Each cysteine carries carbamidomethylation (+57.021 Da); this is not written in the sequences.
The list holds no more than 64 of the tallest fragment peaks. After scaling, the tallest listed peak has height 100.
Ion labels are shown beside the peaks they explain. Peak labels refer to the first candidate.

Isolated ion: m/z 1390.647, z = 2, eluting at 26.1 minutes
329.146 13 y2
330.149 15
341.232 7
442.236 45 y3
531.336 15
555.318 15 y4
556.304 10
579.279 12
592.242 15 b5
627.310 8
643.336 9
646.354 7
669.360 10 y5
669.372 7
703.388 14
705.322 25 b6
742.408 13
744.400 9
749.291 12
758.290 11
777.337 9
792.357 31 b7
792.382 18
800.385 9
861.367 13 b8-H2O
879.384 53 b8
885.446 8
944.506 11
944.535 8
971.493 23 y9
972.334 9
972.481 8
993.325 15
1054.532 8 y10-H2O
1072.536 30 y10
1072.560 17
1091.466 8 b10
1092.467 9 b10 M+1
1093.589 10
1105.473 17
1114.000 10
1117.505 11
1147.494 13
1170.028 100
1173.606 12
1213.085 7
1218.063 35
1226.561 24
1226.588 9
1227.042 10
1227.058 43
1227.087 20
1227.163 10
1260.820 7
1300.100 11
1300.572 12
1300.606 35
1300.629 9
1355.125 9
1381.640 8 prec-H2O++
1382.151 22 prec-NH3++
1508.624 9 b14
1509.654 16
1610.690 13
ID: YENGQLSSPDGCTVTVTSGSANIIFY
Chance of being right: 90%
PTMs: only the fixed ones; Matched intensity: 32%; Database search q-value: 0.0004; Order not fixed by the main ion series: Y1-Q5, P9-D10, G11-V14, T15-V16, S18-A21, F25-Y26

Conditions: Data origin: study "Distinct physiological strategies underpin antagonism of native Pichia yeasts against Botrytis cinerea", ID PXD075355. Organisms in this study: Pichia kudriavzevii and Pichia kluyveri. Proteins were digested with trypsin. Acquired on timsTOF Pro.